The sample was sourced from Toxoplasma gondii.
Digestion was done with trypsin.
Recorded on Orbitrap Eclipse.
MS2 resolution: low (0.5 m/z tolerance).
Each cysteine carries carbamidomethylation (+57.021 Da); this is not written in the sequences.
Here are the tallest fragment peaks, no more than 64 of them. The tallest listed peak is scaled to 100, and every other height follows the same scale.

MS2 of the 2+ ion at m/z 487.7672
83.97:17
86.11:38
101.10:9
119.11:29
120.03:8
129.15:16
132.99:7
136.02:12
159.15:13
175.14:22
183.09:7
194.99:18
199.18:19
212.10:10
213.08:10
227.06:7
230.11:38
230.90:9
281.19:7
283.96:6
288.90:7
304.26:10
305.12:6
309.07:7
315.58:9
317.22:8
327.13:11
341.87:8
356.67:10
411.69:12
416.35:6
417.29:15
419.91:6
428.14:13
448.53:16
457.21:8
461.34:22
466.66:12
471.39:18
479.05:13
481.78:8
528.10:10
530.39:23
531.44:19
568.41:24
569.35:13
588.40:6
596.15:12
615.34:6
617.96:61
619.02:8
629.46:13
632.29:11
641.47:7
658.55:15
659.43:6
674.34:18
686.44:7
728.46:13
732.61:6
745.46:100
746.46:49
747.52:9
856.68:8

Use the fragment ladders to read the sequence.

With a charge of 2+, the precursor at m/z 487.7672 amounts to 973.520 Da as a neutral molecule.

y ions, from the C-terminus, starting at water plus a proton (19.018):
y1 175.14: +156.12 = R
y2 304.26: +129.12 = E
y3 417.29: +113.03 = L/I
y4 530.39: +113.10 = L/I
y5 658.55: +128.16 = K/Q
y6 745.46: +86.91 = S
MH+ exceeds the last y ion by 229.07, corresponding to a gap that could be D + N, or K/Q + T

The b ions, taken from the N-terminus, build up from a proton (1.007):
b2 230.11: +229.10 = a gap that could be D + N, or K/Q + T
b3 317.22: +87.11 = S

These singly charged ions give only part of the sequence: <gap 229.10>S(K/Q)LLER. Each L may be isoleucine.

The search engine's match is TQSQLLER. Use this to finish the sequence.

229.10 = TQ (calculated 229.106)
The peptide's calculated mass is 973.519 Da.

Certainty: 0.99
What each peak is: 745.46 [y6+] | 746.46 [y6+ isotope] | 230.11 [b2+] | 86.11 [imm(L/I)] | 530.39 [y4+] | 175.14 [y1+] | 417.29 [y3+] | 658.55 [y5+] | 728.46 [y6-NH3+] | 479.05 [precursor-H2O++] | 304.26 [y2+] | 212.10 [b2-H2O+] | 317.22 [b3+] | 641.47 [y5-NH3+] | 659.43 [y5+ isotope]